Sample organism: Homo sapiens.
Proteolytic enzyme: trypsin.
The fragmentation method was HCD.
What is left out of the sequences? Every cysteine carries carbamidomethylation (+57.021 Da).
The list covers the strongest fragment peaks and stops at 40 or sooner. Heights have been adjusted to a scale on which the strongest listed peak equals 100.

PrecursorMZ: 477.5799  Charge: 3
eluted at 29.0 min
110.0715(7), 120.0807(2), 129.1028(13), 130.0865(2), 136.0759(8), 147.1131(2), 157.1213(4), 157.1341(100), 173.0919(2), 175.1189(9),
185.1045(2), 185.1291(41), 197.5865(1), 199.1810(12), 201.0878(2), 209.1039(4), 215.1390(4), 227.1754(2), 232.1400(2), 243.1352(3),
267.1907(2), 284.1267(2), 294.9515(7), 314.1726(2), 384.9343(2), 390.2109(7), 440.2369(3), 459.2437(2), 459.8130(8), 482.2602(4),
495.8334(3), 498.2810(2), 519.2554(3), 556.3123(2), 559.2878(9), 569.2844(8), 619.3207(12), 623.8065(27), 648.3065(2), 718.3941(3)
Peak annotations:
m/z 175.12: y1
m/z 390.21: y3
m/z 519.26: y4
m/z 648.31: y5
m/z 459.24: y7^2
m/z 559.29: y9^2
m/z 623.81: y10^2
m/z 185.13: b2
m/z 314.17: b3
m/z 157.13: a2
m/z 173.09: internal EA-CO
m/z 201.09: internal EA
m/z 215.14: internal LE-CO
m/z 243.14: internal LE
Assignment: ALEAELREESQR, firm
Mods: none | Molecular formula: C58H99N19O23 | Calculated mass: 1429.7161 Da | Precursor mass error: +1.2 ppm | Intensity explained: 65% | From protein: Kinesin-like protein KIF14 (KIF14, Q15058) | Residues: 982-993 | Taxon: Homo sapiens | Observed mass: 1429.718 Da | Order taken from the database: A1-L2, A4-E5, L6-R7, S10-Q11